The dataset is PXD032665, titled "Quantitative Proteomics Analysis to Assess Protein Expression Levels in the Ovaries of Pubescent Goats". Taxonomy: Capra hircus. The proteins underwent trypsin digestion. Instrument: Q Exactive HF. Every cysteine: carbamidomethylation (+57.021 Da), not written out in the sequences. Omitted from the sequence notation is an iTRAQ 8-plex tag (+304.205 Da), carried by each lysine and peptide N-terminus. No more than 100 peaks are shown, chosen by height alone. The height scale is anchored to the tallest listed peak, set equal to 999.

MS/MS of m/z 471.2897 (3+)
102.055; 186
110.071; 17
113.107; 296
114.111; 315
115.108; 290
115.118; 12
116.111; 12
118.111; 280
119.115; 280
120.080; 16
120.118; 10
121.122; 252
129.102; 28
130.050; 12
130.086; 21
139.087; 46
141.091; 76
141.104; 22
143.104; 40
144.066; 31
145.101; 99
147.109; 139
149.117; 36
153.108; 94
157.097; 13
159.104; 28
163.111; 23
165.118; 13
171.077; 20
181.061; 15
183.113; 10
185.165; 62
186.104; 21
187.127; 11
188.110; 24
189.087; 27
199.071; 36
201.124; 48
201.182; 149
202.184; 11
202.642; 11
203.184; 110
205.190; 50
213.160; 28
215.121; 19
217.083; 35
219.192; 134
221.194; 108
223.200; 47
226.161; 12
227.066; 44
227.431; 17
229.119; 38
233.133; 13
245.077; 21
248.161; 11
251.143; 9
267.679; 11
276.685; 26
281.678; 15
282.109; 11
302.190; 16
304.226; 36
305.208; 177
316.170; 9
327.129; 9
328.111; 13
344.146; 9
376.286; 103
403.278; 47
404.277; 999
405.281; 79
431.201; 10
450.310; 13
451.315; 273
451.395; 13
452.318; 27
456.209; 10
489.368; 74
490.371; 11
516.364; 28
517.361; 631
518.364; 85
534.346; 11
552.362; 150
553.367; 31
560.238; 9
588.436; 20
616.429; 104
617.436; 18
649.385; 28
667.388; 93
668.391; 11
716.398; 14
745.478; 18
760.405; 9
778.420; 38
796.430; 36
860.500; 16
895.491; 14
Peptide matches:
1. VLVEDTK - 99%
Monoisotopic mass: 1410.8544 Da | Error: -5.0 ppm | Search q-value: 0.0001 | Neutral mass: 1410.847 Da
Interpreted peaks: 451.32 y1, 226.16 y1²⁺, 552.36 y2, 276.69 y2²⁺, 667.39 y3, 796.43 y4, 895.49 y5, 404.28 b1, 517.36 b2, 616.43 b3, 860.50 b5, 534.35 y2-H2O, 267.68 y2-H2O²⁺, 778.42 y4-H2O, 376.29 a1, 489.37 a2, 588.44 a3, 185.17 LV-CO internal, 213.16 LV internal, 227.07 ED-H2O internal, 245.08 ED internal, 102.06 imm E, 305.21 tag ion, 113.11 reporter ion, 114.11 reporter ion, 115.11 reporter ion, 115.12 reporter ion, 116.11 reporter ion, 118.11 reporter ion, 119.12 reporter ion, 120.12 reporter ion, 121.12 reporter ion, 405.28 b1 M+1, 452.32 y1 M+1, 490.37 a2 M+1, 518.36 b2 M+1, 553.37 y2 M+1, 617.44 b3 M+1, 668.39 y3 M+1